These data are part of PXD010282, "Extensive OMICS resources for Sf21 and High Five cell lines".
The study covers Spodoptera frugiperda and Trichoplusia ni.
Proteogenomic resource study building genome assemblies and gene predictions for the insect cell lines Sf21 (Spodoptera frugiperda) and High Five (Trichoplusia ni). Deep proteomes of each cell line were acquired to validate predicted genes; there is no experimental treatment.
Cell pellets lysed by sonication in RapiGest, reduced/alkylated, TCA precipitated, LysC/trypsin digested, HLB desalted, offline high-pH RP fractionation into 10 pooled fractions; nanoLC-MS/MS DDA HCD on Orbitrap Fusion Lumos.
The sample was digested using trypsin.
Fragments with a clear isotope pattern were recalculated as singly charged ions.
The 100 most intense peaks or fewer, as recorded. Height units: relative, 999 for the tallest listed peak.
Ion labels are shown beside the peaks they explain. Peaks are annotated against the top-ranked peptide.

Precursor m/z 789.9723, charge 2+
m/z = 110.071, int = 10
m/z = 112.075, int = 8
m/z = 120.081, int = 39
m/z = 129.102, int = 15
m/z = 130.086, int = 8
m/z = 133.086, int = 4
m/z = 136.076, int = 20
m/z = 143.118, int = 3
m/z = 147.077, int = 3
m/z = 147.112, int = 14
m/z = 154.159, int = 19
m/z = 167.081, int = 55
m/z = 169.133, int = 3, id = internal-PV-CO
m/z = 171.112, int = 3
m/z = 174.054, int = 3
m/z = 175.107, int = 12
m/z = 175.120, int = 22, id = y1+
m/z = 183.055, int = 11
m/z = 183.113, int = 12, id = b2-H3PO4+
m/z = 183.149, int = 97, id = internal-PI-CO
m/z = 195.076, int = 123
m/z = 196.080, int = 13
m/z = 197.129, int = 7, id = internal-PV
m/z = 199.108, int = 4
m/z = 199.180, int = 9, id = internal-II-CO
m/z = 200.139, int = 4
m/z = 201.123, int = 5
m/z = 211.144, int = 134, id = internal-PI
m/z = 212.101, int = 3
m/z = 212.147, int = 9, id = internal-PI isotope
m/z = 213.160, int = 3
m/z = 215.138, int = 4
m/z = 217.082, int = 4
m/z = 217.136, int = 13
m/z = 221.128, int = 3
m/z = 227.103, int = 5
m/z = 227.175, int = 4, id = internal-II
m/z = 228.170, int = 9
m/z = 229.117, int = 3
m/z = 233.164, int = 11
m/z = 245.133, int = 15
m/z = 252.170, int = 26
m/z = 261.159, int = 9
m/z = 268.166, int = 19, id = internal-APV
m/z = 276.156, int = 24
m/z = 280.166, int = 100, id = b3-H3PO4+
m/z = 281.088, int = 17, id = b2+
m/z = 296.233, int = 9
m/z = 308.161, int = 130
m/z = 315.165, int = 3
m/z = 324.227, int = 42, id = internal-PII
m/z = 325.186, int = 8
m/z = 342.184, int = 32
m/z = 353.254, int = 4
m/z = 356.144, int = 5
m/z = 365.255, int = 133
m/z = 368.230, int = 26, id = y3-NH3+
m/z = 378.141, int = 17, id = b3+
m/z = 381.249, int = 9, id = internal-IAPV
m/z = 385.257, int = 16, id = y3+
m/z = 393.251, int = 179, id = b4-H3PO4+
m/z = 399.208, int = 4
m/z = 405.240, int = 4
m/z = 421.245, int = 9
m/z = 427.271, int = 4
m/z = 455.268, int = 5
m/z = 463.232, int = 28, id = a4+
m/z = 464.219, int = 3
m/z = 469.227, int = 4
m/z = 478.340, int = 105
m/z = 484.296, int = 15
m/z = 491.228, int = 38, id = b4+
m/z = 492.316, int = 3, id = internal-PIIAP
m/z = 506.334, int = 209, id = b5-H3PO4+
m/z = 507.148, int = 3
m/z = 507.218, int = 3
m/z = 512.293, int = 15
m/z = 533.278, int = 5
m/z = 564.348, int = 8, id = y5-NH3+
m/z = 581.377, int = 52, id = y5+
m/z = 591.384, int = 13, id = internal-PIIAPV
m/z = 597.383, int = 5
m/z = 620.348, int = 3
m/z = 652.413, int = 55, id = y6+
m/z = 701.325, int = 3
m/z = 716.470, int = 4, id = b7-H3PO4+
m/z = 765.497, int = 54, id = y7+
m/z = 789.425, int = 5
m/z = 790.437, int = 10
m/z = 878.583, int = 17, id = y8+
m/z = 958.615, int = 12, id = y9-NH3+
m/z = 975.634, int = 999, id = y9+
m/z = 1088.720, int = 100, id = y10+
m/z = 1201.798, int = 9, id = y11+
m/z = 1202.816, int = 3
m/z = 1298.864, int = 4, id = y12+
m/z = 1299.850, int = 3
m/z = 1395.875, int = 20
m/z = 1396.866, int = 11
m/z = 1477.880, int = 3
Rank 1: IS[Phospho]PIIPIIAPVPIR
Confidence: 95%
Formula: C73H128N17O19P | Monoisotopic mass: 1577.9310 Da | Error: -0.6 ppm | Bonds covered: 10 of 13 | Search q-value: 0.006 | Measured neutral mass: 1577.930 Da